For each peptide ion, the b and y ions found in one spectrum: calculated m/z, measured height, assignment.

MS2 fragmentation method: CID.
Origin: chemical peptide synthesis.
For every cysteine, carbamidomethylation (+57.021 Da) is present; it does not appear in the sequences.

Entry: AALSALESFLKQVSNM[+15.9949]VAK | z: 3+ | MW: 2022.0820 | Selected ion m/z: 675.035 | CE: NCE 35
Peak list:
m/z = 256.166, y = 8, label = b3
m/z = 333.168, y = 2, label = y6^2
m/z = 343.198, y = 6, label = b4
m/z = 382.702, y = 3, label = y7^2
m/z = 414.235, y = 10, label = b5
m/z = 446.731, y = 6, label = y8^2
m/z = 464.254, y = 2, label = y4
m/z = 510.779, y = 12, label = y9^2
m/z = 527.319, y = 13, label = b6
m/z = 566.324, y = 20, label = b11^2
m/z = 567.321, y = 6, label = y10^2
m/z = 578.297, y = 12, label = y5
m/z = 630.353, y = 62, label = b12^2
m/z = 640.855, y = 11, label = y11^2
m/z = 656.361, y = 13, label = b7
m/z = 665.329, y = 63, label = y6
m/z = 684.371, y = 1, label = y12^2
m/z = 723.404, y = 7, label = b14^2
m/z = 743.393, y = 5, label = b8
m/z = 748.893, y = 42, label = y13^2
m/z = 764.397, y = 19, label = y7
m/z = 780.425, y = 2, label = b15^2
m/z = 805.435, y = 74, label = y14^2
m/z = 840.953, y = 41, label = y15^2
m/z = 853.943, y = 2, label = b16^2
m/z = 884.469, y = 100, label = y16^2
m/z = 890.462, y = 5, label = b9
m/z = 892.456, y = 30, label = y8
m/z = 903.477, y = 6, label = b17^2
m/z = 938.995, y = 9, label = b18^2
m/z = 941.011, y = 82, label = y17^2
m/z = 976.530, y = 4, label = y18^2
m/z = 1003.546, y = 16, label = b10
m/z = 1131.641, y = 8, label = b11
m/z = 1259.699, y = 9, label = b12
m/z = 1358.768, y = 2, label = b13

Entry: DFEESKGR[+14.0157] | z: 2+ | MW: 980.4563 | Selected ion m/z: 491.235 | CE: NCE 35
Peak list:
m/z = 189.135, y = 12, label = y1
m/z = 246.156, y = 10, label = y2
m/z = 263.103, y = 14, label = b2
m/z = 295.666, y = 4, label = y5^2
m/z = 360.188, y = 29, label = y6^2
m/z = 368.661, y = 2, label = b6^2
m/z = 374.251, y = 10, label = y3
m/z = 392.145, y = 7, label = b3
m/z = 397.172, y = 3, label = b7^2
m/z = 433.722, y = 100, label = y7^2
m/z = 461.283, y = 34, label = y4
m/z = 521.188, y = 5, label = b4
m/z = 590.326, y = 25, label = y5
m/z = 608.220, y = 47, label = b5
m/z = 719.368, y = 26, label = y6
m/z = 736.315, y = 1, label = b6
m/z = 793.336, y = 5, label = b7

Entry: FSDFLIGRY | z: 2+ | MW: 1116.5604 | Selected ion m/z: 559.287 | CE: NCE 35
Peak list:
m/z = 182.081, y = 6, label = y1
m/z = 235.108, y = 10, label = b2
m/z = 338.182, y = 7, label = y2
m/z = 350.135, y = 14, label = b3
m/z = 395.204, y = 100, label = y3
m/z = 468.751, y = 44, label = b8^2
m/z = 497.203, y = 14, label = b4
m/z = 508.288, y = 76, label = y4
m/z = 610.287, y = 39, label = b5
m/z = 621.372, y = 35, label = y5
m/z = 723.371, y = 51, label = b6
m/z = 768.440, y = 16, label = y6
m/z = 780.393, y = 3, label = b7
m/z = 883.467, y = 25, label = y7
m/z = 936.494, y = 25, label = b8
m/z = 970.499, y = 4, label = y8

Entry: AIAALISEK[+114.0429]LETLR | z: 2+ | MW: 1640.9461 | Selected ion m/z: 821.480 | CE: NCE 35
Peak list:
m/z = 256.166, y = 7, label = b3
m/z = 288.203, y = 5, label = y2
m/z = 327.203, y = 22, label = b4
m/z = 389.251, y = 27, label = y3
m/z = 440.287, y = 35, label = b5
m/z = 501.783, y = 3, label = y7^2
m/z = 518.293, y = 34, label = y4
m/z = 545.299, y = 3, label = y8^2
m/z = 553.371, y = 17, label = b6
m/z = 601.841, y = 5, label = y9^2
m/z = 631.377, y = 27, label = y5
m/z = 640.403, y = 5, label = b7
m/z = 658.383, y = 7, label = y10^2
m/z = 677.882, y = 2, label = b12^2
m/z = 693.901, y = 14, label = y11^2
m/z = 729.420, y = 20, label = y12^2
m/z = 769.445, y = 6, label = b8
m/z = 785.962, y = 2, label = y13^2
m/z = 873.515, y = 27, label = y6
m/z = 1002.558, y = 24, label = y7
m/z = 1011.583, y = 9, label = b9
m/z = 1089.590, y = 100, label = y8
m/z = 1124.667, y = 13, label = b10
m/z = 1202.674, y = 48, label = y9
m/z = 1253.710, y = 18, label = b11
m/z = 1315.758, y = 13, label = y10
m/z = 1354.758, y = 5, label = b12
m/z = 1386.795, y = 2, label = y11
m/z = 1457.832, y = 2, label = y12
m/z = 1467.842, y = 11, label = b13

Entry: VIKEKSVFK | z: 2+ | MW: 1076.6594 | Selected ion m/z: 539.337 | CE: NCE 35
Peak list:
m/z = 213.160, y = 8, label = b2
m/z = 294.181, y = 10, label = y2
m/z = 341.255, y = 4, label = b3
m/z = 369.213, y = 1, label = y6^2
m/z = 393.250, y = 4, label = y3
m/z = 433.261, y = 100, label = y7^2
m/z = 466.284, y = 5, label = b8^2
m/z = 470.297, y = 14, label = b4
m/z = 480.282, y = 19, label = y4
m/z = 489.803, y = 36, label = y8^2
m/z = 598.392, y = 5, label = b5
m/z = 608.377, y = 18, label = y5
m/z = 685.424, y = 3, label = b6
m/z = 737.419, y = 42, label = y6
m/z = 784.493, y = 10, label = b7
m/z = 865.514, y = 52, label = y7
m/z = 931.561, y = 16, label = b8

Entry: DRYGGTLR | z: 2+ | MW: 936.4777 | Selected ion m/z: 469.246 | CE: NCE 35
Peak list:
m/z = 175.119, y = 5, label = y1
m/z = 272.135, y = 3, label = b2
m/z = 411.733, y = 100, label = y7^2
m/z = 446.272, y = 3, label = y4
m/z = 503.294, y = 6, label = y5
m/z = 549.242, y = 2, label = b5
m/z = 650.289, y = 3, label = b6
m/z = 666.357, y = 11, label = y6
m/z = 763.373, y = 9, label = b7

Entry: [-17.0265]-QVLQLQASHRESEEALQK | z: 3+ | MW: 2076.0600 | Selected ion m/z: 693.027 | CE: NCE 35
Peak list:
m/z = 275.171, y = 3, label = y2
m/z = 324.192, y = 15, label = b3
m/z = 388.255, y = 3, label = y3
m/z = 452.250, y = 26, label = b4
m/z = 459.293, y = 9, label = y4
m/z = 467.230, y = 1, label = y8^2
m/z = 494.764, y = 2, label = b9^2
m/z = 545.280, y = 19, label = y9^2
m/z = 565.334, y = 23, label = b5
m/z = 572.815, y = 9, label = b10^2
m/z = 588.335, y = 9, label = y5
m/z = 613.810, y = 18, label = y10^2
m/z = 637.336, y = 11, label = b11^2
m/z = 657.326, y = 30, label = y11^2
m/z = 693.393, y = 2, label = b6
m/z = 717.378, y = 4, label = y6
m/z = 745.373, y = 9, label = b13^2
m/z = 756.874, y = 67, label = y13^2
m/z = 764.430, y = 10, label = b7
m/z = 804.410, y = 21, label = y7
m/z = 809.895, y = 17, label = b14^2
m/z = 813.416, y = 100, label = y14^2
m/z = 845.413, y = 34, label = b15^2
m/z = 851.462, y = 1, label = b8
m/z = 877.445, y = 51, label = y15^2
m/z = 901.955, y = 39, label = b16^2
m/z = 933.452, y = 10, label = y8
m/z = 965.984, y = 53, label = b17^2
m/z = 988.521, y = 4, label = b9

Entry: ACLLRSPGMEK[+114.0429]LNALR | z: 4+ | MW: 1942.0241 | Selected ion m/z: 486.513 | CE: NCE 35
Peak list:
m/z = 232.075, y = 8, label = b2
m/z = 288.203, y = 2, label = y2
m/z = 345.159, y = 3, label = b3
m/z = 359.240, y = 3, label = y3
m/z = 414.756, y = 2, label = y6^2
m/z = 453.229, y = 2, label = b11^3
m/z = 458.243, y = 7, label = b4
m/z = 473.283, y = 8, label = y4
m/z = 495.937, y = 3, label = y12^3
m/z = 528.938, y = 2, label = b13^3
m/z = 533.631, y = 33, label = y13^3
m/z = 552.617, y = 3, label = b14^3
m/z = 571.326, y = 100, label = y14^3
m/z = 573.308, y = 3, label = y9^2
m/z = 586.367, y = 4, label = y5
m/z = 590.311, y = 1, label = b15^3
m/z = 614.344, y = 1, label = b5
m/z = 621.835, y = 4, label = y10^2
m/z = 624.670, y = 9, label = y15^3
m/z = 665.351, y = 2, label = y11^2
m/z = 679.339, y = 1, label = b11^2
m/z = 701.376, y = 1, label = b6

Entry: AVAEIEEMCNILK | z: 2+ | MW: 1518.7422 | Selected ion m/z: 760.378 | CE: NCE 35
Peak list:
m/z = 242.150, y = 6, label = b3
m/z = 260.197, y = 17, label = y2
m/z = 371.193, y = 20, label = b4
m/z = 373.281, y = 7, label = y3
m/z = 484.277, y = 25, label = b5
m/z = 487.324, y = 39, label = y4
m/z = 518.744, y = 2, label = y8^2
m/z = 575.286, y = 6, label = y9^2
m/z = 613.319, y = 31, label = b6
m/z = 639.807, y = 2, label = y10^2
m/z = 647.354, y = 70, label = y5
m/z = 675.326, y = 36, label = y11^2
m/z = 724.860, y = 4, label = y12^2
m/z = 742.362, y = 50, label = b7
m/z = 778.395, y = 52, label = y6
m/z = 873.402, y = 33, label = b8
m/z = 907.438, y = 61, label = y7
m/z = 1033.433, y = 29, label = b9
m/z = 1036.480, y = 100, label = y8
m/z = 1147.476, y = 10, label = b10
m/z = 1149.564, y = 39, label = y9
m/z = 1260.560, y = 44, label = b11
m/z = 1278.607, y = 10, label = y10
m/z = 1349.644, y = 6, label = y11
m/z = 1373.644, y = 44, label = b12

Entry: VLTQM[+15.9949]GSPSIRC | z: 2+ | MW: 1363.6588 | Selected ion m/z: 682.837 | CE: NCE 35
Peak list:
m/z = 213.160, y = 4, label = b2
m/z = 314.207, y = 5, label = b3
m/z = 335.150, y = 28, label = y2
m/z = 360.179, y = 1, label = y6^2
m/z = 388.690, y = 1, label = y7^2
m/z = 442.266, y = 3, label = b4
m/z = 448.234, y = 7, label = y3
m/z = 462.207, y = 2, label = y8^2
m/z = 526.237, y = 11, label = y9^2
m/z = 535.266, y = 6, label = y4
m/z = 576.760, y = 70, label = y10^2
m/z = 589.301, y = 13, label = b5
m/z = 593.816, y = 25, label = b11^2
m/z = 632.318, y = 100, label = y5
m/z = 633.302, y = 43, label = y11^2
m/z = 646.323, y = 7, label = b6
m/z = 719.350, y = 14, label = y6
m/z = 733.355, y = 25, label = b7
m/z = 776.372, y = 38, label = y7
m/z = 917.440, y = 3, label = b9
m/z = 923.407, y = 28, label = y8
m/z = 1030.524, y = 13, label = b10
m/z = 1051.466, y = 5, label = y9
m/z = 1152.514, y = 12, label = y10
m/z = 1186.625, y = 6, label = b11

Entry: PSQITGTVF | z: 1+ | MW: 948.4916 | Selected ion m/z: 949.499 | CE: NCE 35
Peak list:
m/z = 313.151, y = 4, label = b3
m/z = 426.235, y = 6, label = b4
m/z = 524.271, y = 4, label = y5
m/z = 527.282, y = 8, label = b5
m/z = 584.304, y = 4, label = b6
m/z = 637.356, y = 4, label = y6
m/z = 685.352, y = 20, label = b7
m/z = 765.414, y = 6, label = y7
m/z = 784.420, y = 100, label = b8
m/z = 852.446, y = 6, label = y8

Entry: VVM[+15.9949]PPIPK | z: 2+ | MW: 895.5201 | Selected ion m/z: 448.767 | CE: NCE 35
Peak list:
m/z = 147.113, y = 2, label = y1
m/z = 199.144, y = 31, label = b2
m/z = 227.655, y = 1, label = y4^2
m/z = 244.166, y = 12, label = y2
m/z = 346.180, y = 52, label = b3
m/z = 349.699, y = 81, label = y6^2
m/z = 357.250, y = 16, label = y3
m/z = 399.233, y = 19, label = y7^2
m/z = 443.232, y = 2, label = b4
m/z = 540.285, y = 20, label = b5
m/z = 551.355, y = 95, label = y5
m/z = 653.369, y = 15, label = b6
m/z = 698.391, y = 100, label = y6
m/z = 750.422, y = 4, label = b7
m/z = 797.459, y = 3, label = y7

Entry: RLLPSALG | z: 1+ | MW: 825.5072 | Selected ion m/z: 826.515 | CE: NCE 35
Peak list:
m/z = 260.160, y = 2, label = y3
m/z = 270.192, y = 9, label = b2
m/z = 347.193, y = 1, label = y4
m/z = 383.277, y = 30, label = b3
m/z = 444.245, y = 64, label = y5
m/z = 480.329, y = 4, label = b4
m/z = 557.329, y = 20, label = y6
m/z = 567.361, y = 28, label = b5
m/z = 638.398, y = 46, label = b6
m/z = 670.413, y = 7, label = y7
m/z = 751.482, y = 100, label = b7

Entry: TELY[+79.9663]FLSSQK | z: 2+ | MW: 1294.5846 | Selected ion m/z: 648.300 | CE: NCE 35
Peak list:
m/z = 231.098, y = 27, label = b2
m/z = 275.171, y = 2, label = y2
m/z = 344.182, y = 10, label = b3
m/z = 362.203, y = 22, label = y3
m/z = 449.235, y = 54, label = y4
m/z = 533.254, y = 81, label = y8^2
m/z = 562.320, y = 14, label = y5
m/z = 587.211, y = 24, label = b4
m/z = 597.776, y = 5, label = y9^2
m/z = 709.388, y = 36, label = y6
m/z = 734.280, y = 9, label = b5
m/z = 847.364, y = 31, label = b6
m/z = 934.396, y = 15, label = b7
m/z = 952.418, y = 66, label = y7
m/z = 1021.428, y = 1, label = b8
m/z = 1065.502, y = 100, label = y8
m/z = 1149.486, y = 6, label = b9